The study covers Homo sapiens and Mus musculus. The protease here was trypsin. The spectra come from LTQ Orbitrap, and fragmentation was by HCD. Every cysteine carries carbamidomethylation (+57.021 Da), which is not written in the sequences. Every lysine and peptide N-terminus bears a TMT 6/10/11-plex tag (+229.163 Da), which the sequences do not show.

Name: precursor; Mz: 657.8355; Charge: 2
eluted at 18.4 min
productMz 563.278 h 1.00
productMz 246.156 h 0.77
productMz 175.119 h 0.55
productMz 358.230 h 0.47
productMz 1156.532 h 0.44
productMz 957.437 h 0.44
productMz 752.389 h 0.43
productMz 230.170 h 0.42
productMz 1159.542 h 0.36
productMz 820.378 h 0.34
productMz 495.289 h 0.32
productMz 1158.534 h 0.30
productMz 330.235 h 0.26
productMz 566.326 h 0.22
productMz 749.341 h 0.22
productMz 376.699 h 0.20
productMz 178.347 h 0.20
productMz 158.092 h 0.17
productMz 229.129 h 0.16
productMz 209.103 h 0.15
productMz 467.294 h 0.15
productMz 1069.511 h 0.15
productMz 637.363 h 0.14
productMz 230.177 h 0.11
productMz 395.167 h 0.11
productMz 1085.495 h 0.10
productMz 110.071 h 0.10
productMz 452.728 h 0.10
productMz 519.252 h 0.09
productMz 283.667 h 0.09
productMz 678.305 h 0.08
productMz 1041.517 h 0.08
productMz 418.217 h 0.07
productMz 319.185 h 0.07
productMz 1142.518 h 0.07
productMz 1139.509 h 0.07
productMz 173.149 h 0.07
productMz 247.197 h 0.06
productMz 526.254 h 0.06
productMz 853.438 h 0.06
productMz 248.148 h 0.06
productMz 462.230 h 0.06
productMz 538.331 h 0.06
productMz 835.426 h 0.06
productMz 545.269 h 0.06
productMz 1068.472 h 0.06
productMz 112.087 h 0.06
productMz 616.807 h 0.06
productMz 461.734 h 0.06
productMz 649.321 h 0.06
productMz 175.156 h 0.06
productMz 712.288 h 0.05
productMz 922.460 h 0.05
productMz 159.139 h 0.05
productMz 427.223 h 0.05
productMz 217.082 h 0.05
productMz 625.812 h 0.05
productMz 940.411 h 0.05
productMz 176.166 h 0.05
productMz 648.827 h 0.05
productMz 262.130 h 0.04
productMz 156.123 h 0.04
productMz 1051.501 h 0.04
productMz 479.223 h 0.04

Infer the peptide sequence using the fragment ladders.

The precursor has m/z 657.8355 and charge 2+, which gives a neutral mass of 1313.656 Da.

y series, read from the C-terminus, beginning at water plus a proton (19.018):
y1 175.119: +156.101 = R
y2 246.156: +71.037 = A
y4 462.230: +216.074 = a gap that may be D + T, or E + S (this step gives no order)
y5 563.278: +101.048 = T
y6 678.305: +115.027 = D
y7 749.341: +71.036 = A
y8 820.378: +71.037 = A
y9 957.437: +137.059 = H
How far from the last y ion to MH+? 357.23 = Q with the terminal +229.16

b-ion series, N-terminus onward, starting at 1.007 (a proton):
b1 358.230: +357.223 = Q with the terminal +229.16
b2 495.289: +137.059 = H
b3 566.326: +71.037 = A
b4 637.363: +71.037 = A
b5 752.389: +115.026 = D
b6 853.438: +101.049 = T
b8 1069.511: +216.073 = a gap that may be D + T, or E + S (this step gives no order)
Difference between MH+ less water and the last b ion: 227.14 = a gap that may be A + R, or L/I + N, or Q + V (this step gives no order)

Putting the steps together: QHAADT{216.073}AR. This is not a full sequence.

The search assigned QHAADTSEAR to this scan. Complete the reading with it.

Gap 216.073 -> SE (216.075)
The peptide's calculated mass is 1313.653 Da.

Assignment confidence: 99%
Peaks accounted for: immonium H at 110.071 | immonium R-NH3 at 112.087 | y1-NH3 at 158.092 | y1 at 175.119 | HA internal at 209.103 | DT internal at 217.082 | y2-NH3 at 229.129 | cleaved tag at 230.170 | y2 at 246.156 | a1 at 330.235 | b1 at 358.230 | b5++ at 376.699 | HAAD internal at 395.167 | b6-H2O++ at 418.217 | b6++ at 427.223 | b7-H2O++ at 461.734 | y4 at 462.230 | a2 at 467.294 | y9++ at 479.223 | b2 at 495.289 | b8-H2O++ at 526.254 | a3 at 538.331 | y5-H2O at 545.269 | y5 at 563.278 | b3 at 566.326 | b4 at 637.363 | precursor-H2O++ at 648.827 | precursor-NH3++ at 649.321 | y6 at 678.305 | y7 at 749.341 | b5 at 752.389 | y8 at 820.378 | b6-H2O at 835.426 | b6 at 853.438 | b7-H2O at 922.460 | y9-NH3 at 940.411 | y9 at 957.437 | a8 at 1041.517 | b8-H2O at 1051.501 | b8 at 1069.511